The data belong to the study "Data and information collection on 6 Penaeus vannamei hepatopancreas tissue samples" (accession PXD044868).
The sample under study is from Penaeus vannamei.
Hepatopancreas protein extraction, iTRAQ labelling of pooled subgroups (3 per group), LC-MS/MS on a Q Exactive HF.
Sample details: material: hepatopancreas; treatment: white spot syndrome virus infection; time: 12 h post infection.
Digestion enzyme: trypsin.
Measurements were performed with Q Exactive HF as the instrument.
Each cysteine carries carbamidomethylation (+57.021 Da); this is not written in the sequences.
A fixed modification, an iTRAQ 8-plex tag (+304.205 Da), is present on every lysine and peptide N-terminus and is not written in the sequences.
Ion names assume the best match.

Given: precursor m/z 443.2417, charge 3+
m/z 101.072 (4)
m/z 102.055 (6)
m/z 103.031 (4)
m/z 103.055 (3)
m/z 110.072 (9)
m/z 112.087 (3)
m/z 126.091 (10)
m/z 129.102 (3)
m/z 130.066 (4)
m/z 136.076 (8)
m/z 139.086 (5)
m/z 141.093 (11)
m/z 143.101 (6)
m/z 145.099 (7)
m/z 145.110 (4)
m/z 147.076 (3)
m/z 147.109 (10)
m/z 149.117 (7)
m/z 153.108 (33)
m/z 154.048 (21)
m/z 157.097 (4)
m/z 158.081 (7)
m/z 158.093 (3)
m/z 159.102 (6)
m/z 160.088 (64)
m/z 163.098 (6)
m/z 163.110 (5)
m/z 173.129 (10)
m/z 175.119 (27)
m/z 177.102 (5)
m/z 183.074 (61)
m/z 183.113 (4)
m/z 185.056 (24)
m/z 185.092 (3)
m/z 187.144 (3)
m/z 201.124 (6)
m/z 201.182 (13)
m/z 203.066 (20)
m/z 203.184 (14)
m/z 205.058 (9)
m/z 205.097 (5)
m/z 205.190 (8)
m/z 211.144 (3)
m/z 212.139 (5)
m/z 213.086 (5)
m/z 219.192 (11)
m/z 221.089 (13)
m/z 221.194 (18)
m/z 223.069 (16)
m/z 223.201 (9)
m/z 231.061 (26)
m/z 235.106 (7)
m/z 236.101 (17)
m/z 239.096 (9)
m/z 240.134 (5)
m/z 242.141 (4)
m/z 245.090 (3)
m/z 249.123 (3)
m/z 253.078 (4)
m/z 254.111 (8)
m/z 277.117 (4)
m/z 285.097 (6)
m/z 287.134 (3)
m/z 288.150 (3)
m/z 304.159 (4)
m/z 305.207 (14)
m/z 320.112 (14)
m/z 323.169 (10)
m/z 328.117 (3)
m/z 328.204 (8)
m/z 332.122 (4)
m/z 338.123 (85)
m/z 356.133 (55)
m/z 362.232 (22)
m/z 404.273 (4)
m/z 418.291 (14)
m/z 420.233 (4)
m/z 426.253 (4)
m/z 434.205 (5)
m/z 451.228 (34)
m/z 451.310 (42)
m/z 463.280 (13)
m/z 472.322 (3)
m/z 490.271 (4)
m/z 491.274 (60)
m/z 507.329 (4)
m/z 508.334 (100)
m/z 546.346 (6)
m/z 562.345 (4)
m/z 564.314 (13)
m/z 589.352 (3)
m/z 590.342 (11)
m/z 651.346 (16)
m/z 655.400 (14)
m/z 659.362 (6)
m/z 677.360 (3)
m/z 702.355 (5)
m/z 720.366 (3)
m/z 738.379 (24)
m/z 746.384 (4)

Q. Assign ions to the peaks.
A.
| m/z | ion |
|---|---|
| 175.119 | y1 +R |
| 304.159 | y2 +E |
| 451.228 | y3 +F |
| 564.314 | y4 +I |
| 651.346 | y5 +S |
| 738.379 | y6 +S |
| 362.232 | b1 +G |
| 491.274 | b2 +E |
| 590.342 | b3 +V |
| 158.093 | y1-17 |
| 287.134 | y2-17 |
| 434.205 | y3-17 |
| 720.366 | y6-18 |
| 659.362 | b4-18 |
| 463.280 | a2 |
| 562.345 | a3 |
| 102.055 | imm. E |
| 112.087 | imm. R-17 |

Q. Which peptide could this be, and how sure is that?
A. GEVSSIFER
Confidence: 99%

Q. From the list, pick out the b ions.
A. b1, b2 and b3.

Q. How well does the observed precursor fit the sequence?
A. theoretical_mz=443.2435; error=-4.0 ppm.

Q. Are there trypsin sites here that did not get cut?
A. None present.